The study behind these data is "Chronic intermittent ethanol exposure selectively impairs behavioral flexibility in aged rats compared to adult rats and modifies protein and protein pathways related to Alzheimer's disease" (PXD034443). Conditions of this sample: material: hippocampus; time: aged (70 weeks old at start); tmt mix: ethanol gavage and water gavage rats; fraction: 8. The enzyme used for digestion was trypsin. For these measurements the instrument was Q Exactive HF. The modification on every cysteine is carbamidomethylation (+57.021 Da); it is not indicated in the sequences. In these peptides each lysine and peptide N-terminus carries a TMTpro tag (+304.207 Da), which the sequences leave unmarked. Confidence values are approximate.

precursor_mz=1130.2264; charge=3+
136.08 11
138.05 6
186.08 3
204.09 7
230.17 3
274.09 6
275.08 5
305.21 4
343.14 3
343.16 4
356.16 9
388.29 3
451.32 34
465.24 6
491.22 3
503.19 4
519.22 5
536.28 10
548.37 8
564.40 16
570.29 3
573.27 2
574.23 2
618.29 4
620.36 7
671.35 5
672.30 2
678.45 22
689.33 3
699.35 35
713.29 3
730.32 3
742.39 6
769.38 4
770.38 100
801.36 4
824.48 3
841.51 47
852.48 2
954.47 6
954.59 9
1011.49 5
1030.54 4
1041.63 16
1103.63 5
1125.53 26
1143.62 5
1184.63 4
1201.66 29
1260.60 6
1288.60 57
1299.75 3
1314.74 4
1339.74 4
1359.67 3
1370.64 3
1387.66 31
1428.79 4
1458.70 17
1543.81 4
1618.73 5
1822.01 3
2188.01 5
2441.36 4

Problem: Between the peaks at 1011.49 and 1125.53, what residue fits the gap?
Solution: The spacing comes out at 114.04. That corresponds to asparagine (N), residue mass 114.04.

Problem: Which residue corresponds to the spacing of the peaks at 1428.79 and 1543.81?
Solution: The spacing comes out at 115.02. That corresponds to aspartate (D), residue mass 115.03.

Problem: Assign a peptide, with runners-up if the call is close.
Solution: CAYAPSGNYVACGGLDNICSIYNLK (99%)

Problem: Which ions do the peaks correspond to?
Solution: Imm-Y 136.08, internal CGG 275.08, whole tag 305.21, internal LDN 343.16, internal PSGN 356.16, y1 451.32, b1 465.24, internal DNIC 503.19, internal PSGNY 519.22, b2 536.28, y2 564.40, internal PSGNYV 618.29, a3 671.35, y3 678.45, b3 699.35, a4 742.39, b4 770.38, y4-NH3 824.48, y4 841.51, b6 954.47, y5 954.59, b7 1011.49, y6 1041.63, b8 1125.53, y7-NH3 1184.63, y7 1201.66, a9 1260.60, b9 1288.60, y8 1314.74, a10 1359.67, b10-NH3 1370.64, b10 1387.66, y9 1428.79, b11 1458.70, y10 1543.81, b12 1618.73, b18 2188.01

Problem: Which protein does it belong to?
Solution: Guanine nucleotide-binding protein subunit beta-4 (Gnb4, O35353), residues 103 to 127; the same sequence is also encoded elsewhere (other genes: 2).

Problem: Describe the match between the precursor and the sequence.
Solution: Expected m/z 1130.2255; deviation +0.8 ppm.

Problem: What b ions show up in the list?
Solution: b1, b2, b3, b4, b6, b7, b8, b9, b10, b11, b12 and b18.

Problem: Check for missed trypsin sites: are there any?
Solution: The peptide contains none.